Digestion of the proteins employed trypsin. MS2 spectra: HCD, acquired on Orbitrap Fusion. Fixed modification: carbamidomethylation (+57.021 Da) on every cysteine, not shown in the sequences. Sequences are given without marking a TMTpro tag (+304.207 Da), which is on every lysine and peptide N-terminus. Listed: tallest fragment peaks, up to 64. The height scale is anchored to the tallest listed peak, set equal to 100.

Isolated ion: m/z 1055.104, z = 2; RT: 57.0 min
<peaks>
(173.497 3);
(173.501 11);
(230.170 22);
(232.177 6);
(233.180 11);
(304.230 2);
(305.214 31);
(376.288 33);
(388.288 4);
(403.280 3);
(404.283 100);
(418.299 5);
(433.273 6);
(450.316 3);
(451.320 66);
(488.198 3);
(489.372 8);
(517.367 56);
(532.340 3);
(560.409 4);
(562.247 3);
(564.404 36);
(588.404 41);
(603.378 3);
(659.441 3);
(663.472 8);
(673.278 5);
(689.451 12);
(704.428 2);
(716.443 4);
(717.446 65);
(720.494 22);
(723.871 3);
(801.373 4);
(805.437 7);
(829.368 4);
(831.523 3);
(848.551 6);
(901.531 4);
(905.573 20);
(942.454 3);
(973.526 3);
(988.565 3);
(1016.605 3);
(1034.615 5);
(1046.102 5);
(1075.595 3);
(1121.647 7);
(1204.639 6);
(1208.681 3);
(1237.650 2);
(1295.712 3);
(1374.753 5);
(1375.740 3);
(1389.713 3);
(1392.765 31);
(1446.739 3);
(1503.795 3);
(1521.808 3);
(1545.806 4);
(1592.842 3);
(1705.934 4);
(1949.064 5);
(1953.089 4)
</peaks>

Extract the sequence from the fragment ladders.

The precursor at m/z 1055.104, charge 2+, has a neutral mass of 2108.193 Da.

y ions: C-terminus first, starting mass water plus a proton (19.018):
y1 451.320: +432.302 = K(+304.21)
y2 564.404: +113.084 = L/I
y3 663.472: +99.068 = V
y4 720.494: +57.022 = G
y5 848.551: +128.057 = Q
y6 905.573: +57.022 = G
y7 1034.615: +129.042 = E
y8 1121.647: +87.032 = S
y9 1208.681: +87.034 = S
y10 1295.712: +87.031 = S
y11 1392.765: +97.053 = P
y12 1521.808: +129.043 = E
y13 1592.842: +71.034 = A
y14 1705.934: +113.092 = L/I
Difference between MH+ and the last y ion: 403.27 = V with the terminal +304.21

Series: b; read from: N-terminus; start: a proton (1.007):
b1 404.283: +403.276 = V with the terminal +304.21
b2 517.367: +113.084 = L/I
b3 588.404: +71.037 = A
b4 717.446: +129.042 = E
b6 901.531: +184.085 = a gap, perhaps P + S
b7 988.565: +87.034 = S
b8 1075.595: +87.030 = S
b9 1204.639: +129.044 = E
b11 1389.713: +185.074 = a gap, perhaps A + N, or G + Q
b12 1446.739: +57.026 = G
b13 1545.806: +99.067 = V
(MH+ - H2O) less the final b ion: 545.38 = a gap, perhaps K(+304.21) + L/I

VIAEPSSSEGQGVLK is the matched peptide, and its calculated mass is 2108.197 Da. The ladders do not distinguish L from I.

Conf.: firm, 99%
What each peak is: tag ion = 305.214, a1+ = 376.288, b1+ = 404.283, y1+ = 451.320, int PSSSE = 488.198, a2+ = 489.372, b2+ = 517.367, a3+ = 560.409, y2+ = 564.404, b3+ = 588.404, y3+ = 663.472, a4+ = 689.451, b4+ = 717.446, y4+ = 720.494, y5-NH3+ = 831.523, y5+ = 848.551, b6+ = 901.531, y6+ = 905.573, b7+ = 988.565, y7-H2O+ = 1016.605, y7+ = 1034.615, precursor-H2O++ = 1046.102, b8+ = 1075.595, y8+ = 1121.647, b9+ = 1204.639, y9+ = 1208.681, y10+ = 1295.712, y11-H2O+ = 1374.753, y11-NH3+ = 1375.740, b11+ = 1389.713, y11+ = 1392.765, b12+ = 1446.739, y12-H2O+ = 1503.795, y12+ = 1521.808, b13+ = 1545.806, y13+ = 1592.842, y14+ = 1705.934